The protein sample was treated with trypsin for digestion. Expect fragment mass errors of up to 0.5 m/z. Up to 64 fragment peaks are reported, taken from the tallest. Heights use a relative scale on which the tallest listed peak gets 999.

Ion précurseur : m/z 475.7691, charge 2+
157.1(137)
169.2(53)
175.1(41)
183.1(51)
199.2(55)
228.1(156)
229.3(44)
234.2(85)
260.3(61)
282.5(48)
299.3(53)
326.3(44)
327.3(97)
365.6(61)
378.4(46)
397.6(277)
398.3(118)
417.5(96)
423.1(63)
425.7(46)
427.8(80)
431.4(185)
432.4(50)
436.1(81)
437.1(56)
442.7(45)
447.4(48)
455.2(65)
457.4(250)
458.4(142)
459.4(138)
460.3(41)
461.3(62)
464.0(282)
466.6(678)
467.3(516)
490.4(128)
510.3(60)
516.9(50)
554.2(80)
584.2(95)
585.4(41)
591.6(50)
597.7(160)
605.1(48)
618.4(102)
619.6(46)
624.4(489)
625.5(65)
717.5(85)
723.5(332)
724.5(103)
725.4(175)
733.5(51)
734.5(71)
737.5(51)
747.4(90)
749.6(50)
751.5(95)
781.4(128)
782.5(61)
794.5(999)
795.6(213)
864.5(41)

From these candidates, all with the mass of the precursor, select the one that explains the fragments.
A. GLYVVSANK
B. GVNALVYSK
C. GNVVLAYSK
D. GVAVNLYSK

Candidate D. A count of matched b and y ions gives 2 for A, 8 for B, 5 for C and 12 for D.

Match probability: 99%
Matched peaks: 794.5: y7 | 466.6: p-H2O++ | 624.4: y5 | 723.5: y6 | 795.6: y7 iso1 | 228.1: b3 | 157.1: b2 | 724.5: y6 iso1 | 327.3: b4 | 234.2: y2 | 717.5: b7 | 625.5: y5 iso1 | 510.3: y4 | 447.4: y8++